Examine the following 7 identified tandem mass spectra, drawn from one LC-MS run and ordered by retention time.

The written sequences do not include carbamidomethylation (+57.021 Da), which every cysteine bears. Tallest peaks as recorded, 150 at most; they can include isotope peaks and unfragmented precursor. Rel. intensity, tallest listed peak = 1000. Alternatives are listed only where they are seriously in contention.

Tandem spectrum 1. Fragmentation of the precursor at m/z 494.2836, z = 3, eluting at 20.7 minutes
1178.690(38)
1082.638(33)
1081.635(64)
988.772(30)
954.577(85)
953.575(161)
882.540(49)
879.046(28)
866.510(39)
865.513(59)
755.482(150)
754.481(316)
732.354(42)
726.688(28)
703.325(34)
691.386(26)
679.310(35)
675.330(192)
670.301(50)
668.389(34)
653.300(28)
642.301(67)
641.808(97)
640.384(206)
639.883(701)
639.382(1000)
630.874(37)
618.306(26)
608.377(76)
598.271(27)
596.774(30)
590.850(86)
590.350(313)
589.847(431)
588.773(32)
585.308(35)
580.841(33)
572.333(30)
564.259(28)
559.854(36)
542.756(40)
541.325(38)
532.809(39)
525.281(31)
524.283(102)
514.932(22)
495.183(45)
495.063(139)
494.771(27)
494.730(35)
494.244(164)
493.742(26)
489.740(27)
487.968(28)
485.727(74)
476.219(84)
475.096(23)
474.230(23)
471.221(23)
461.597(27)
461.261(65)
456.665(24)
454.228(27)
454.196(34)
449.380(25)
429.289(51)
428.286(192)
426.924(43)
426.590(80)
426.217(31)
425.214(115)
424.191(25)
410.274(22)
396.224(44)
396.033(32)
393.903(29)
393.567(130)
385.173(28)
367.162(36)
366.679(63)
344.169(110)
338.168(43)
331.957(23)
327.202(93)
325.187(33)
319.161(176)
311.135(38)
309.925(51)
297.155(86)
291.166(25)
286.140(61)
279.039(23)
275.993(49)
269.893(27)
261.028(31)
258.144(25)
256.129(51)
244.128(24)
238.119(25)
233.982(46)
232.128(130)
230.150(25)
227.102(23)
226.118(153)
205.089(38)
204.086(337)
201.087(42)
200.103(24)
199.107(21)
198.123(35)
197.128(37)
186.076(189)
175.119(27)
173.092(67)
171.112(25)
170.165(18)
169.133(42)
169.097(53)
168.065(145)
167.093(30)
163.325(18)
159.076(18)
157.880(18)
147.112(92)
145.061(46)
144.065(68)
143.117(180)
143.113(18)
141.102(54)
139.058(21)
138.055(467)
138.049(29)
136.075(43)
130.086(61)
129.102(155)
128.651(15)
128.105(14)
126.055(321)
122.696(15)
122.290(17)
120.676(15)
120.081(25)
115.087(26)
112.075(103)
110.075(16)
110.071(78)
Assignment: VPQAQPT(O-HexNAc1)KPALK, probability 0.90
Explained intensity: 62%
Precursor neutral mass: 1479.829 Da
Fragment annotation:
y1 147.11
y4 428.29
y7 754.48
y8 882.54
y9 953.58
y10 1081.64
y10^2 541.33
y11 1178.69
y11^2 589.85
y11^3 393.57
b2 197.13
b3 325.19
b4 396.22
b5 524.28
y1-H2O 129.10
y1-NH3 130.09
y4-H2O 410.27
y8-NH3 865.51
y10-NH3^2 532.81
y11-H2O^2 580.84
a2 169.13
HexNAc fragment oxonium 138.06
HexNAc fragment oxonium 144.07
HexNAc-2H2O oxonium 168.07
HexNAc-H2O oxonium 186.08
HexNAc oxonium 204.09
Y0^3 426.59
Y0^2 639.38
internal PA-CO 141.10
internal PA 169.10
internal PT-CO 171.11
internal PQ-CO 198.12
internal PT 199.11
internal QA 200.10
internal PQ 226.12
internal TK 230.15
internal PQA 297.16
internal PTK 327.20
internal PQAQ 425.21
internal PTKPAL 608.38
HexNAc fragment oxonium M+1 139.06
HexNAc oxonium M+1 205.09
y11^3 M+1 393.90
internal PQAQ M+1 426.22
Y0^3 M+1 426.92
y4 M+1 429.29
b5 M+1 525.28
y11^2 M+1 590.35
y11^2 M+2 590.85
Y0^2 M+1 639.88
Y0^2 M+2 640.38
y7 M+1 755.48
y8-NH3 M+1 866.51
y9 M+1 954.58
y10 M+1 1082.64

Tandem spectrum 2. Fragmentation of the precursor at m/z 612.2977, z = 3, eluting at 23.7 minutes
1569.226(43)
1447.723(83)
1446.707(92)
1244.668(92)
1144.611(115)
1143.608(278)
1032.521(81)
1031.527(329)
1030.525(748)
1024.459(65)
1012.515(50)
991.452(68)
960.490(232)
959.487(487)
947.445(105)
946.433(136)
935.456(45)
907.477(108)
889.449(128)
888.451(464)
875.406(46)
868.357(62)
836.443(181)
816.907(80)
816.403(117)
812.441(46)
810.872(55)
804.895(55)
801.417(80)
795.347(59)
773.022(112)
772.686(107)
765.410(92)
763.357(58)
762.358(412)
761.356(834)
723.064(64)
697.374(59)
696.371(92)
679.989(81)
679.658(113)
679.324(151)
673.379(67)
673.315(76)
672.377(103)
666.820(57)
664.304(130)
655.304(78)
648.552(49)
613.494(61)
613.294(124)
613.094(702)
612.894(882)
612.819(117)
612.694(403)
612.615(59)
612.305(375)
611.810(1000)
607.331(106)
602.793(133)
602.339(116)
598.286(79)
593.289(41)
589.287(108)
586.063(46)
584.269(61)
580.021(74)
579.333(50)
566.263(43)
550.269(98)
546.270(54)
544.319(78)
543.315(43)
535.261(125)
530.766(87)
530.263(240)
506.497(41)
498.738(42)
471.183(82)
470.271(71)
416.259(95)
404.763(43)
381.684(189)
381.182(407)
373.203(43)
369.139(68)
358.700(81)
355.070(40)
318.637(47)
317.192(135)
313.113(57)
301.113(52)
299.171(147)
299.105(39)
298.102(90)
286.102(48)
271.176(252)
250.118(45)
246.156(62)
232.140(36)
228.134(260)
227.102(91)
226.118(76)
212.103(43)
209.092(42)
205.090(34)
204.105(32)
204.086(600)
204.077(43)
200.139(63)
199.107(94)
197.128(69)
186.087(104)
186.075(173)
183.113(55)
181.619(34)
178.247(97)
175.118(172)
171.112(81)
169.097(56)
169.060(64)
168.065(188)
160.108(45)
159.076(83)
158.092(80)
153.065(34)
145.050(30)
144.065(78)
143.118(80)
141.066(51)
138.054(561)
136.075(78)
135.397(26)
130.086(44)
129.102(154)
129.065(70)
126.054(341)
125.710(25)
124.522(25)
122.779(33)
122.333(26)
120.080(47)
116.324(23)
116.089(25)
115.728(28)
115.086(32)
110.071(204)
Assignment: GQDSTIAASEQQVAAR, carrying O-linked sugar of composition HexNAc1 (+203.079 Da) at an undetermined site, probability 0.90
Precursor neutral mass: 1833.871 Da
Fragment annotation:
y1 175.12
y2 246.16
y3 317.19
y4 416.26
y5 544.32
y6 672.38
y7 801.42
y8 888.45
y9 959.49
y10 1030.53
y11 1143.61
y14 1446.71
b2 186.09
b3 301.11
b7 673.32
y10-H2O 1012.52
b2-NH3 169.06
b5-H2O 471.18
b6-H2O 584.27
b7-H2O 655.30
a2 158.09
HexNAc fragment oxonium 138.05
HexNAc fragment oxonium 144.07
HexNAc-2H2O oxonium 168.07
HexNAc-H2O oxonium 186.08
HexNAc oxonium 204.09
Y0^2 816.40
internal AS-H2O 141.07
internal VA-CO 143.12
internal AS 159.08
internal VA 171.11
internal QV-CO 200.14
internal QV 228.13
internal QVA 299.17
HexNAc oxonium M+1 205.09
y6 M+1 673.38
Y0^2 M+1 816.91
y8 M+1 889.45
y9 M+1 960.49
y10 M+1 1031.53
y10 M+2 1032.52
y11 M+1 1144.61
y14 M+1 1447.72

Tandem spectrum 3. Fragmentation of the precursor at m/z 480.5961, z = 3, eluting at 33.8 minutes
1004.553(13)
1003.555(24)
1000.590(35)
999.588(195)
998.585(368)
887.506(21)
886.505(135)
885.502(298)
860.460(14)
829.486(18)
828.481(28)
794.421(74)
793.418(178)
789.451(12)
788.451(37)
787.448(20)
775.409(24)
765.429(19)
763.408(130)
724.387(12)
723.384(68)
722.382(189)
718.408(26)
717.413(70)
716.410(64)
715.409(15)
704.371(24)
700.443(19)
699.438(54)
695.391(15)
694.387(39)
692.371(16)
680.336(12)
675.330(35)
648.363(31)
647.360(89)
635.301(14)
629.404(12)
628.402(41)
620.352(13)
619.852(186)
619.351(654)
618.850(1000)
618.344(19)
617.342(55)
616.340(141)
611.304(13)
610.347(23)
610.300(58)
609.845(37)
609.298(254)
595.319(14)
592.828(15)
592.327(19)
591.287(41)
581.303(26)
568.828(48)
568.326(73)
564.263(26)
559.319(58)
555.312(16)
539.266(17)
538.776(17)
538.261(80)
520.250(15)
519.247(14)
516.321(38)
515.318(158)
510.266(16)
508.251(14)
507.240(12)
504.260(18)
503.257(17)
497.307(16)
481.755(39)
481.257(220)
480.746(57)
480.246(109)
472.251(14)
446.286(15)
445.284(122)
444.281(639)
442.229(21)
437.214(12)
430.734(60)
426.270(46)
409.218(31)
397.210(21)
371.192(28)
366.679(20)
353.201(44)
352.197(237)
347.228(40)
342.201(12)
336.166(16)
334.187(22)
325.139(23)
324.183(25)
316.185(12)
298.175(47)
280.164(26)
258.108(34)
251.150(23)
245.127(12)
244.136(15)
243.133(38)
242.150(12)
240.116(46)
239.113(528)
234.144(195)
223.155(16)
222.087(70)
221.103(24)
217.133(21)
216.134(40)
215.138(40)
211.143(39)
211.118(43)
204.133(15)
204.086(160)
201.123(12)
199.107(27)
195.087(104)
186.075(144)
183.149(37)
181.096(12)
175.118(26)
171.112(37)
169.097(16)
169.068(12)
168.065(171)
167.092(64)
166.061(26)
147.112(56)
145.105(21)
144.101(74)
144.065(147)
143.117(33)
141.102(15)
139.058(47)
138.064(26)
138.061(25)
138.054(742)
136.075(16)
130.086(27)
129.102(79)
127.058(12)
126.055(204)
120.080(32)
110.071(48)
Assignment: THLGEALAPLSK with O-linked sugar of composition HexNAc1 (+203.079 Da); the site is not settled, probability 0.90
Precursor neutral mass: 1438.766 Da
Fragment annotation:
y1 147.11
y2 234.14
y3 347.23
y4 444.28
y5 515.32
y6 628.40
y7 699.44
y8 828.48
y9 885.50
y10 998.59
y11^2 568.33
b2 239.11
b3 352.20
b4 409.22
b5 538.26
b6 609.30
b7 722.38
b8 793.42
b8^2 397.21
b10 1003.56
y1-H2O 129.10
y1-NH3 130.09
y2-H2O 216.13
y4-H2O 426.27
y5-H2O 497.31
y11-H2O^2 559.32
b2-H2O 221.10
b3-H2O 334.19
b5-H2O 520.25
b6-H2O 591.29
b7-H2O 704.37
b8-H2O 775.41
a2 211.12
a5 510.27
a6 581.30
a7 694.39
HexNAc fragment oxonium 138.05
HexNAc fragment oxonium 144.07
HexNAc-2H2O oxonium 168.07
HexNAc-H2O oxonium 186.08
HexNAc oxonium 204.09
Y0^2 618.85
internal AP-CO 141.10
internal LG-CO 143.12
internal AP 169.10
internal LG 171.11
internal PL-CO 183.15
internal LS 201.12
internal PL 211.14
internal HL-CO 223.16
internal HL 251.15
internal GEA 258.11
internal PLS-H2O 280.16
internal PLS 298.18
internal LGEA 371.19
internal HLGE 437.21
imm. H 110.07
HexNAc fragment oxonium M+1 139.06
HexNAc-2H2O oxonium M+1 169.07
b2 M+1 240.12
b3 M+1 353.20
y4 M+1 445.28
y4 M+2 446.29
y5 M+1 516.32
b5 M+1 539.27
y11^2 M+1 568.83
b6 M+1 610.30
b6 M+2 611.30
Y0^2 M+1 619.35
Y0^2 M+2 619.85
Y0^2 M+3 620.35
y6 M+1 629.40
a7 M+1 695.39
y7 M+1 700.44
b7 M+1 723.38
b7 M+2 724.39
b8 M+1 794.42
y8 M+1 829.49
y9 M+1 886.51
y9 M+2 887.51
y10 M+1 999.59
y10 M+2 1000.59
b10 M+1 1004.55

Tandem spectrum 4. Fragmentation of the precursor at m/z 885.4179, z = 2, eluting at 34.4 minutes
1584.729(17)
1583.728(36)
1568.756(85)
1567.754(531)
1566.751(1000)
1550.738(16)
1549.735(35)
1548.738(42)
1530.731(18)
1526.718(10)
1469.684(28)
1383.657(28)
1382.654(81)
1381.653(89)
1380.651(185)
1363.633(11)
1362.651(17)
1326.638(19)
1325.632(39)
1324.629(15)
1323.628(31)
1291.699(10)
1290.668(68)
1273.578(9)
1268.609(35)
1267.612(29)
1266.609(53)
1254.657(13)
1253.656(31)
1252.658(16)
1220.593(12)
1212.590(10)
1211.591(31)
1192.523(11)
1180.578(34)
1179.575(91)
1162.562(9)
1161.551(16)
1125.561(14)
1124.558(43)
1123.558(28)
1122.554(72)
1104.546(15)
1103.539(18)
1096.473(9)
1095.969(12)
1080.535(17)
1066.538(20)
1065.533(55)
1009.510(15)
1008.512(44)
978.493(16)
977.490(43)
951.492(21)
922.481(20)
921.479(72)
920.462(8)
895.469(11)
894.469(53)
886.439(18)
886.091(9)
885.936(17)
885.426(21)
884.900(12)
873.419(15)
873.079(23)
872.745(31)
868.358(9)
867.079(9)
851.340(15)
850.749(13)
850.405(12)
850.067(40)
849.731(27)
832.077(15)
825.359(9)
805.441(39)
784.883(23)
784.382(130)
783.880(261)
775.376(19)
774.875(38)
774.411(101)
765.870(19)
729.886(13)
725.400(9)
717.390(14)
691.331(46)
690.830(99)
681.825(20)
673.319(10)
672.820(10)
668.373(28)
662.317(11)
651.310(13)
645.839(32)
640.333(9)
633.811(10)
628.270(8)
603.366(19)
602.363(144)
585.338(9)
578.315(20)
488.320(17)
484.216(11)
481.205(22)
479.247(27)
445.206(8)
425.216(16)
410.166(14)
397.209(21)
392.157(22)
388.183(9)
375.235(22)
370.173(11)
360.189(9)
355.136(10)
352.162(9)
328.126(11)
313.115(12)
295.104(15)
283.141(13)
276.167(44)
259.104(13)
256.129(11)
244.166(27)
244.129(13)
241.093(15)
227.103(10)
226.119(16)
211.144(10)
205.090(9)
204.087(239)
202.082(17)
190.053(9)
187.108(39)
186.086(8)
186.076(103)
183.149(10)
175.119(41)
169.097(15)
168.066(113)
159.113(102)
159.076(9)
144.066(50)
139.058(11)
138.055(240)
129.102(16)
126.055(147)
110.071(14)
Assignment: SVGGSGGGSFGDNLVTR with O-linked sugar of composition HexNAc1 (+203.079 Da); the site is not settled, probability 0.90
Precursor neutral mass: 1768.821 Da
Fragment annotation:
y1 175.12
y2 276.17
y3 375.24
y4 488.32
y5 602.36
y6 717.39
y7 774.41
y8 921.48
y9 1008.51
y10 1065.53
y11 1122.55
y12 1179.58
y13 1266.61
y13^2 633.81
y14 1323.63
y14^2 662.32
y15 1380.65
y15^2 690.83
b2 187.11
b3 244.13
b14 1192.52
y15-H2O 1362.65
y15-NH3 1363.63
y15-H2O^2 681.83
b2-H2O 169.10
b3-H2O 226.12
b4-H2O 283.14
b5-H2O 370.17
b7-H2O 484.22
a2 159.11
HexNAc fragment oxonium 138.06
HexNAc fragment oxonium 144.07
HexNAc-2H2O oxonium 168.07
HexNAc-H2O oxonium 186.08
HexNAc oxonium 204.09
Y0^2 783.88
Y0 1566.75
internal GGS 202.08
internal GGSG 259.10
HexNAc fragment oxonium M+1 139.06
HexNAc oxonium M+1 205.09
y5 M+1 603.37
y15^2 M+1 691.33
Y0^2 M+1 784.38
Y0^2 M+2 784.88
y8 M+1 922.48
y9 M+1 1009.51
y10 M+1 1066.54
y11 M+1 1123.56
y12 M+1 1180.58
y13 M+1 1267.61
y13 M+2 1268.61
y14 M+1 1324.63
y15 M+1 1381.65
y15 M+2 1382.65
y15 M+3 1383.66
Y0 M+1 1567.75
Y0 M+2 1568.76

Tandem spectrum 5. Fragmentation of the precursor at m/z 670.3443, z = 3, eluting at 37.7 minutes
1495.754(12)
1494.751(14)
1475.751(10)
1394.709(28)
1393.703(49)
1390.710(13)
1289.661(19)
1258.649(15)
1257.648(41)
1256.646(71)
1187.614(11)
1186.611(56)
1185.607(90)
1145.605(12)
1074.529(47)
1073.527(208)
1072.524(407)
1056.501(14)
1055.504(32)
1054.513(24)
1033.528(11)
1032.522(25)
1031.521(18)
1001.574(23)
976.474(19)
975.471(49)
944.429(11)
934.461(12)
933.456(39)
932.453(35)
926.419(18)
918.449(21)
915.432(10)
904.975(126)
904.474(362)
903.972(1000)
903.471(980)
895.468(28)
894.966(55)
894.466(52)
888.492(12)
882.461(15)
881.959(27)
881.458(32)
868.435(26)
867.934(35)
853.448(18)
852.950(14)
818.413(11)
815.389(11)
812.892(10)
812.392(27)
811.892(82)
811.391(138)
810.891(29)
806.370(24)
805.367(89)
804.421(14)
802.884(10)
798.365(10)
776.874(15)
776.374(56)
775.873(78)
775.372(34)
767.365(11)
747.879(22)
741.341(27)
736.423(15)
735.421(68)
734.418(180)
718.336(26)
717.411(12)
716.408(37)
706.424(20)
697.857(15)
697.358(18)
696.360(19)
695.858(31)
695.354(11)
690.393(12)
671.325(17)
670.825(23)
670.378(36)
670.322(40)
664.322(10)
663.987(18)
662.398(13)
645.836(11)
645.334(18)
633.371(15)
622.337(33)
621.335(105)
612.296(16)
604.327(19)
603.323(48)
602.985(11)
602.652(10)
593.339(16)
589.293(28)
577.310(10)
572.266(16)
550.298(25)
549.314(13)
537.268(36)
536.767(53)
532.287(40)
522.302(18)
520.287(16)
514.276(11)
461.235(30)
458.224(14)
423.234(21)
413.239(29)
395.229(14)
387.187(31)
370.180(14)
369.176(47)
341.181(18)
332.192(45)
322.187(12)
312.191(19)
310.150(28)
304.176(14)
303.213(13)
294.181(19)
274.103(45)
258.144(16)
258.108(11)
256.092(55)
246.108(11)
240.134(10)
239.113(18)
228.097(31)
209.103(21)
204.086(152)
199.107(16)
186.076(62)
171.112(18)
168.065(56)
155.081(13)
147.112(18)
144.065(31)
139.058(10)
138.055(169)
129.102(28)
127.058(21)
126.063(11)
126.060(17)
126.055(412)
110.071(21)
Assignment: TPLTHALPGLSEQEGQK with O-linked sugar of composition HexNAc1 (+203.079 Da); the site is not settled, probability 0.90
Precursor neutral mass: 2008.011 Da
Fragment annotation:
y1 147.11
y3 332.19
y4 461.24
y5 589.29
y6 718.34
y7 805.37
y8 918.45
y9 975.47
y10 1072.52
y10^2 536.77
y11 1185.61
y12 1256.65
y13 1393.70
y14 1494.75
y14^2 747.88
y15^2 804.42
y16^2 852.95
b2 199.11
b3 312.19
b4 413.24
b5 550.30
b6 621.34
b7 734.42
b9 888.49
b10 1001.57
y1-H2O 129.10
y2-NH3 258.14
y5-NH3 572.27
y10-H2O 1054.51
y10-NH3 1055.50
b3-H2O 294.18
b4-H2O 395.23
b5-H2O 532.29
b6-H2O 603.32
b7-H2O 716.41
a2 171.11
a5 522.30
a6 593.34
a7 706.42
HexNAc fragment oxonium 138.06
HexNAc fragment oxonium 144.07
HexNAc-2H2O oxonium 168.07
HexNAc-H2O oxonium 186.08
HexNAc oxonium 204.09
Y0^2 903.47
internal PG 155.08
internal HA 209.10
internal TH 239.11
internal EQ 258.11
internal THA 310.15
internal HAL 322.19
internal GLSE 387.19
internal LTHA 423.23
internal LSEQ 458.22
internal PLTHA 520.29
internal PGLSEQ 612.30
internal PLTHAL 633.37
imm. H 110.07
HexNAc fragment oxonium M+1 139.06
y10^2 M+1 537.27
b6-H2O M+1 604.33
b6 M+1 622.34
b7-H2O M+1 717.41
b7 M+1 735.42
b7 M+2 736.42
y7 M+1 806.37
y16^2 M+1 853.45
Y0^2 M+1 903.97
Y0^2 M+2 904.47
Y0^2 M+3 904.98
y9 M+1 976.47
y10-NH3 M+1 1056.50
y10 M+1 1073.53
y10 M+2 1074.53
y11 M+1 1186.61
y11 M+2 1187.61
y12 M+1 1257.65
y12 M+2 1258.65
y13 M+1 1394.71
y14 M+1 1495.75

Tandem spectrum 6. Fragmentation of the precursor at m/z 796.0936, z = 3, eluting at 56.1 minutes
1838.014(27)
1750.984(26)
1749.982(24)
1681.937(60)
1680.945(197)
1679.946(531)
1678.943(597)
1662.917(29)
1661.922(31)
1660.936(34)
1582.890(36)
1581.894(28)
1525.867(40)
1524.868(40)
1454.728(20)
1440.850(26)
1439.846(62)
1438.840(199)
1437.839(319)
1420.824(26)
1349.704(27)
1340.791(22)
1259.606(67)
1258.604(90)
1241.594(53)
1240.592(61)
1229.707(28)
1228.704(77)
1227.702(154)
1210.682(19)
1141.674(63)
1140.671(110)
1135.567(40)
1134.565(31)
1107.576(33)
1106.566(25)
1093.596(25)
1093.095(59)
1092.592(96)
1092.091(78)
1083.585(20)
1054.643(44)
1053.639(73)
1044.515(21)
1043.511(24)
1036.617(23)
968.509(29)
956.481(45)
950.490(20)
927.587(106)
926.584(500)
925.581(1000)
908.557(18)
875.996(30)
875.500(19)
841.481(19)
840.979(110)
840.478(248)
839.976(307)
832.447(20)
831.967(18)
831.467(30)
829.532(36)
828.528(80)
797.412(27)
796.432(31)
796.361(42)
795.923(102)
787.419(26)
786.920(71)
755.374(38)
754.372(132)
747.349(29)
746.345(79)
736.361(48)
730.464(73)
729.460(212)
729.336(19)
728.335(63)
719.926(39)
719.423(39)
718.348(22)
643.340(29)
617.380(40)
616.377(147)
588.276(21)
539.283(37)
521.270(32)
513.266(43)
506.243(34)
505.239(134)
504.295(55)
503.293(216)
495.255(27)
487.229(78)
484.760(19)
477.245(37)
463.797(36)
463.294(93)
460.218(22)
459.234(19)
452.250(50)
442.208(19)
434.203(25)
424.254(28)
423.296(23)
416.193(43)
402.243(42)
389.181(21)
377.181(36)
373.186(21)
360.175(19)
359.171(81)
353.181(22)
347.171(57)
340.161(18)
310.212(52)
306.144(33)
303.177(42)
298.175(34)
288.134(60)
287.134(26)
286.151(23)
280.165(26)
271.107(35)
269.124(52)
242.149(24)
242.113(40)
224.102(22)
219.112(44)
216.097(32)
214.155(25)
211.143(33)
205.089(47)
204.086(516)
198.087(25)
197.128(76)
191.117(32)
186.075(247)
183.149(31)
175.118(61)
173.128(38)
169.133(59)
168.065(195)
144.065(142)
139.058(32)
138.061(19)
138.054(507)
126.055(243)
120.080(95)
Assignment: FAQSAPGSPLSSQPVLITVQR, carrying O-linked sugar of composition HexNAc1 (+203.079 Da) at an undetermined site, probability 0.90
Precursor neutral mass: 2385.259 Da
Fragment annotation:
y1 175.12
y2 303.18
y3 402.24
y4 503.29
y5 616.38
y6 729.46
y7 828.53
y8 925.58
y8^2 463.29
y9 1053.64
y10 1140.67
y11 1227.70
y12 1340.79
y13 1437.84
y13^2 719.42
y14 1524.87
y15 1581.89
y16 1678.94
y16^2 839.98
y17 1749.98
b2 219.11
b3 347.17
b4 434.20
b5 505.24
b8 746.35
b10 956.48
b11 1043.51
b13 1258.60
b15 1454.73
y2-NH3 286.15
y9-NH3 1036.62
y13-NH3 1420.82
y16-H2O 1660.94
y16-NH3^2 831.47
b4-H2O 416.19
b5-H2O 487.23
b8-H2O 728.34
b13-H2O 1240.59
a2 191.12
a5 477.25
a8 718.35
HexNAc fragment oxonium 138.05
HexNAc fragment oxonium 144.07
HexNAc-2H2O oxonium 168.07
HexNAc-H2O oxonium 186.08
HexNAc oxonium 204.09
Y0^2 1092.09
internal PV-CO 169.13
internal PL-CO 183.15
internal PV 197.13
internal QS-H2O 198.09
internal PL 211.14
internal QS 216.10
internal PGS-H2O 224.10
internal PGS 242.11
internal AQS-H2O 269.12
internal SPL-H2O 280.17
internal AQS 287.13
internal SPL 298.18
internal PVL 310.21
internal PVLI 423.30
internal PGSPL 452.25
internal PLSSQ 513.27
internal PGSPLS 539.28
imm. F 120.08
HexNAc fragment oxonium M+1 139.06
HexNAc oxonium M+1 205.09
y8^2 M+1 463.80
y4 M+1 504.30
b5 M+1 506.24
y5 M+1 617.38
y13^2 M+1 719.93
b8-H2O M+1 729.34
y6 M+1 730.46
b8 M+1 747.35
y7 M+1 829.53
y16-NH3^2 M+1 831.97
y16^2 M+1 840.48
y16^2 M+2 840.98
y16^2 M+3 841.48
y8 M+1 926.58
y8 M+2 927.59
b11 M+1 1044.52
y9 M+1 1054.64
Y0^2 M+1 1092.59
Y0^2 M+2 1093.10
Y0^2 M+3 1093.60
y10 M+1 1141.67
y11 M+1 1228.70
y11 M+2 1229.71
b13-H2O M+1 1241.59
b13 M+1 1259.61
y13 M+1 1438.84
y13 M+2 1439.85
y13 M+3 1440.85
y14 M+1 1525.87
y15 M+1 1582.89
y16 M+1 1679.95
y16 M+2 1680.95
y16 M+3 1681.94
y17 M+1 1750.98

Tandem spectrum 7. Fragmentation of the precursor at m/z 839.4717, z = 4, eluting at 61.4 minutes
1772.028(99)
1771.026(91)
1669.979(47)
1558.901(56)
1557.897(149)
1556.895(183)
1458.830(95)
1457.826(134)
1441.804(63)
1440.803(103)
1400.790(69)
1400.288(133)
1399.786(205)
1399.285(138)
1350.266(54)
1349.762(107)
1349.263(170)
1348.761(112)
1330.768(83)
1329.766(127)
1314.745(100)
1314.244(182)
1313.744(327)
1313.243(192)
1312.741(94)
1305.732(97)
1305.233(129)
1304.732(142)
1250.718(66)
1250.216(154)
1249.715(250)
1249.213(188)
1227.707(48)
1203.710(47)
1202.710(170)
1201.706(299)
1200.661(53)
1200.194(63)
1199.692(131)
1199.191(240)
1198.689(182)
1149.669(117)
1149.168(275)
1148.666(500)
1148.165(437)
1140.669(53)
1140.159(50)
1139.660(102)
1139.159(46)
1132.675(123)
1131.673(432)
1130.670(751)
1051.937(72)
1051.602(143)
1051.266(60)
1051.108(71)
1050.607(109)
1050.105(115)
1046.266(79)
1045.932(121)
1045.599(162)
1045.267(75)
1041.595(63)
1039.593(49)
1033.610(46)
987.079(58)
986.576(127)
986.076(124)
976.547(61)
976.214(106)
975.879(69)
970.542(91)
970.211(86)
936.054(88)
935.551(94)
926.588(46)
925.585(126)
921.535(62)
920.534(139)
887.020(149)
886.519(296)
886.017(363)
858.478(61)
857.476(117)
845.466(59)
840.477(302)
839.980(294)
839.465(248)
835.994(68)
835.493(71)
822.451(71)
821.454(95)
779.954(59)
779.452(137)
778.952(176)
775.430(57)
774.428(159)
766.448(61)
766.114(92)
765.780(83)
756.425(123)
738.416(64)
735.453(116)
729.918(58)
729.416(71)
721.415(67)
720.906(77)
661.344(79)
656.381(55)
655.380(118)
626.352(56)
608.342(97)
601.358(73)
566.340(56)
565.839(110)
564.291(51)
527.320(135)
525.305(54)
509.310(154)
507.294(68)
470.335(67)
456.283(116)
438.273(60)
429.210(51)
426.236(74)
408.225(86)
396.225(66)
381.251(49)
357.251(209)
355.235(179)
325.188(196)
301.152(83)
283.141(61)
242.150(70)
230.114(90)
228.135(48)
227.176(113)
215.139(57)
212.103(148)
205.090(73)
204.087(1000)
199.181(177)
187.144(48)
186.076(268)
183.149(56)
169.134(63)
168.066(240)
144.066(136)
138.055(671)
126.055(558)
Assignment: IIQTAQTTPVQTVTIVQQAPLGQHQLPIK with O-linked sugar of composition HexNAc1 (+203.079 Da); the site is not settled, probability 0.90
Precursor neutral mass: 3353.858 Da
Fragment annotation:
y3 357.25
y4 470.34
y6 735.45
y8 920.53
y9 1033.61
y10 1130.67
y10^2 565.84
y11 1201.71
y11^2 601.36
y12 1329.77
y13 1457.83
y13^2 729.42
y14 1556.90
y14^2 778.95
y15 1669.98
y15^2 835.49
y16 1771.03
y16^2 886.02
y17^2 935.55
y18^2 986.08
y19^2 1050.11
y21^2 1148.17
y21^3 765.78
y22^2 1198.69
y23^2 1249.21
y24^2 1313.24
y25^2 1348.76
y26^2 1399.29
y27^3 975.88
b2 227.18
b3 355.24
b4 456.28
b5 527.32
b6 655.38
b7 756.43
b8 857.48
y12-NH3 1312.74
y13-NH3 1440.80
y13-NH3^2 720.91
y19-NH3^2 1041.60
y21-H2O^2 1139.16
y21-NH3^2 1139.66
y24-NH3^2 1304.73
b4-H2O 438.27
b5-H2O 509.31
b7-H2O 738.42
a2 199.18
HexNAc fragment oxonium 138.06
HexNAc fragment oxonium 144.07
HexNAc-2H2O oxonium 168.07
HexNAc-H2O oxonium 186.08
HexNAc oxonium 204.09
Y0^3 1051.27
internal TI-CO 187.14
internal QT-H2O 212.10
internal TI 215.14
internal VQ 228.14
internal QT 230.11
internal IQ 242.15
internal QTA-H2O 283.14
internal QTA 301.15
internal PVQ 325.19
internal PLGQ 396.23
internal TPVQ 426.24
internal QTAQ 429.21
internal PVQTV 525.31
internal PVQTVT 626.35
internal PLGQHQ 661.34
HexNAc oxonium M+1 205.09
y10^2 M+1 566.34
b6 M+1 656.38
y13^2 M+1 729.92
y21^3 M+1 766.11
y21^3 M+2 766.45
y14^2 M+1 779.45
y14^2 M+2 779.95
y15^2 M+1 835.99
b8 M+1 858.48
y16^2 M+1 886.52
y16^2 M+2 887.02
y8 M+1 921.54
y17^2 M+1 936.05
y27^3 M+1 976.21
y27^3 M+2 976.55
y18^2 M+1 986.58
y18^2 M+2 987.08
y19^2 M+1 1050.61
y19^2 M+2 1051.11
Y0^3 M+1 1051.60
Y0^3 M+2 1051.94
y10 M+1 1131.67
y10 M+2 1132.68
y21-NH3^2 M+1 1140.16
y21-NH3^2 M+2 1140.67
y21^2 M+1 1148.67
y21^2 M+2 1149.17
y21^2 M+3 1149.67
y22^2 M+1 1199.19
y22^2 M+2 1199.69
y22^2 M+3 1200.19
y11 M+1 1202.71
y11 M+2 1203.71
y23^2 M+1 1249.72
y23^2 M+2 1250.22
y23^2 M+3 1250.72
y24-NH3^2 M+1 1305.23
y24-NH3^2 M+2 1305.73
y24^2 M+1 1313.74
y24^2 M+2 1314.24
y24^2 M+3 1314.75
y12 M+1 1330.77
y25^2 M+1 1349.26
y25^2 M+2 1349.76
y25^2 M+3 1350.27
y26^2 M+1 1399.79
y26^2 M+2 1400.29
y26^2 M+3 1400.79
y13-NH3 M+1 1441.80
y13 M+1 1458.83
y14 M+1 1557.90
y14 M+2 1558.90
y16 M+1 1772.03

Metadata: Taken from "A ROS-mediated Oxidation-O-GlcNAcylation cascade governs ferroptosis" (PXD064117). The sample analysed here came from Homo sapiens. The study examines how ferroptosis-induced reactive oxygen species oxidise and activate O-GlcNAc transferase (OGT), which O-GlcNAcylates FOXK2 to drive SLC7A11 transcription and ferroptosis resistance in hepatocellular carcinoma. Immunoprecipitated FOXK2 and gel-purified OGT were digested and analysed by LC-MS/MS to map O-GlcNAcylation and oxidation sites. Conditions of this sample: material: immunoprecipitated FOXK2 protein; extract: FOXK2 immunoprecipitation, S-Trap digest. Protease used: trypsin. Instrument and fragmentation method: Orbitrap Fusion Lumos, HCD.